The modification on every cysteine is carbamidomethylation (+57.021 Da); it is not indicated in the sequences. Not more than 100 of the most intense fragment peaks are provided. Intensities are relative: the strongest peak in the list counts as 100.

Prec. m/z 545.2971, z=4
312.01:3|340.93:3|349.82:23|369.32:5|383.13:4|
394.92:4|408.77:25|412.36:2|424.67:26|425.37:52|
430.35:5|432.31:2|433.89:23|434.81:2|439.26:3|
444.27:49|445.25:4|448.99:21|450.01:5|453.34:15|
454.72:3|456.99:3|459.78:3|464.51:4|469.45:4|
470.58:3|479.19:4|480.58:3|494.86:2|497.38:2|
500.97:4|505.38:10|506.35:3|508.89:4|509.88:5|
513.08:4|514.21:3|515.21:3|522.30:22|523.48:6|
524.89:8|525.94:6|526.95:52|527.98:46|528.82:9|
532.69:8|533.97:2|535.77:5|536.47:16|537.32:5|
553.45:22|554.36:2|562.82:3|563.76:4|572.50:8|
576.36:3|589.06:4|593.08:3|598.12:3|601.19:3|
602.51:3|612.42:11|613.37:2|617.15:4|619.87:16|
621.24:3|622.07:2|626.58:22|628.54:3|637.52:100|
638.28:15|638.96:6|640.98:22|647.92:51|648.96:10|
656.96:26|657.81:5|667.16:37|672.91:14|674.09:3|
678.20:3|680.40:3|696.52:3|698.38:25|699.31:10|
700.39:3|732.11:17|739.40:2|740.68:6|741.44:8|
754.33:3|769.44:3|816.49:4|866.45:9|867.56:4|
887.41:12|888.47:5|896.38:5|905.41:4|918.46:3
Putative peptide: EEAAKPAHAPAPAAPAPSKPAAK
Est. probability: 99%
Molecular formula: C97H156N28O29; Precursor error: -0.0 ppm; Share of listed intensity explained: 42%; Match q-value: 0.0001; Source protein: OTU domain-containing protein (CHLRE_01g028550v5, A0A2K3E6J5); Species: Chlamydomonas reinhardtii; Measured neutral mass: 2177.159 Da; Residues whose order the peaks leave open: A3-H8, P10-A11, P12-A14, S18-K23
Marked peaks:
425.37,y(14)+++
433.89,y(9)++
453.34,b(9)++
526.95,b(17)+++
553.45,y(12)++
612.42,b(13)-H2O++
637.52,y(14)++
640.98,y(21)+++
647.92,b(14)-H2O++
656.96,b(14)++
672.91,y(15)++
698.38,y(7)
699.31,y(7) M+1
769.44,y(8)
866.45,y(9)
867.56,y(9) M+1
887.41,b(9)-H2O
905.41,b(9)

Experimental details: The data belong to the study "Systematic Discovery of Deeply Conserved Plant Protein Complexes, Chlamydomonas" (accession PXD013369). Source organism: Chlamydomonas reinhardtii. Enzyme: trypsin. Fragmentation was carried out by CID. MS2 resolution: low (0.5 m/z tolerance).